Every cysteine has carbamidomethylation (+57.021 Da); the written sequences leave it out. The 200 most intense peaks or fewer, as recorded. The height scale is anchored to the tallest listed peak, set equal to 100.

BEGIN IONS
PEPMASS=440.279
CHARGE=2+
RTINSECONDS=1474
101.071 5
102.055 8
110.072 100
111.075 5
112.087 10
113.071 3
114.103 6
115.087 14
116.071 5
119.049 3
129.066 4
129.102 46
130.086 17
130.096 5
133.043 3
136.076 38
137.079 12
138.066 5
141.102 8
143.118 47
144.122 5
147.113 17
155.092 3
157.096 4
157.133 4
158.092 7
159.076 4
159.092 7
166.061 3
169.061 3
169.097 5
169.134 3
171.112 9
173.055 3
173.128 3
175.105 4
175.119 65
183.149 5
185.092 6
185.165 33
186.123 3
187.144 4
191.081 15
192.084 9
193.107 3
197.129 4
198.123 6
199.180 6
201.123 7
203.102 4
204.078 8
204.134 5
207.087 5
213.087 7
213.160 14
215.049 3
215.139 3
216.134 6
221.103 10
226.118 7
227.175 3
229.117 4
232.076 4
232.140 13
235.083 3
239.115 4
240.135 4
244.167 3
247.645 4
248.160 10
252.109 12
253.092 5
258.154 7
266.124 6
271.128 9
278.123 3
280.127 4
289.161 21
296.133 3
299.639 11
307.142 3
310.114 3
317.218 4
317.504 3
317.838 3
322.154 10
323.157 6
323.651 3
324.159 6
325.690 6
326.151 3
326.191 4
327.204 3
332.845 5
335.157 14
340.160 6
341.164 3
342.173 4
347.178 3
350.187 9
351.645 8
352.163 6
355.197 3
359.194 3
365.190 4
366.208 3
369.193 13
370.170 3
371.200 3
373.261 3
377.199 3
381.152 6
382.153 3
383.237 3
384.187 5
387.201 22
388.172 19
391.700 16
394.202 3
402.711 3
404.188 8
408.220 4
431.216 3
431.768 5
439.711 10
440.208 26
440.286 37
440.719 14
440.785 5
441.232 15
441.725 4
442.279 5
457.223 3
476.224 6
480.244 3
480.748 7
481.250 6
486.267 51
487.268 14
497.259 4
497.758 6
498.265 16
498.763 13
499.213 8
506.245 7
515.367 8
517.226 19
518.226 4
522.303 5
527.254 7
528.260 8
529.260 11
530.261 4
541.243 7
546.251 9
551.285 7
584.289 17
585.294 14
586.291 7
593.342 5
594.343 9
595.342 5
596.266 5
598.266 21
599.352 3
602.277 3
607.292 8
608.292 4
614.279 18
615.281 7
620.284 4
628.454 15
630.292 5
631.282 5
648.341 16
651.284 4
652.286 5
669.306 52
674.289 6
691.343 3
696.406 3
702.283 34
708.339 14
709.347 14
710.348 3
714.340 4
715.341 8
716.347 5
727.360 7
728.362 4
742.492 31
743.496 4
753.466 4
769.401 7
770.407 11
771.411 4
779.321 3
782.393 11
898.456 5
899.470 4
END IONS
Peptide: HNIVLKR
Reliability: very likely, 95%
Mods: none | Calculated mass: 878.5450 Da | Share of listed intensity explained: 15% | Bonds covered: 4 of 6 | Protein: BDNF/NT-3 growth factors receptor (Ntrk2, P15209) | Position in protein: 535-541 | Taxon: Mus musculus | Residues whose order the peaks leave open: V4-K6
Assignments:
175.119	y1
515.367	y4
628.454	y5
742.492	y6
252.109	b2
365.190	b3
158.092	y1-17
235.083	b2-17
347.178	b3-18
431.768	precursor-17^2+
110.072	Imm-H
112.087	Imm-R-17
111.075	Imm-H M+1
743.496	y6 M+1

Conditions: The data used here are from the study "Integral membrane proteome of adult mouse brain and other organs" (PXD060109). The sample was prepared from Mus musculus. Sample conditions: genotype: wild type; material: forebrain; extract: integral membrane fraction (carbonate-extracted); time: adult. Digestion protease: trypsin.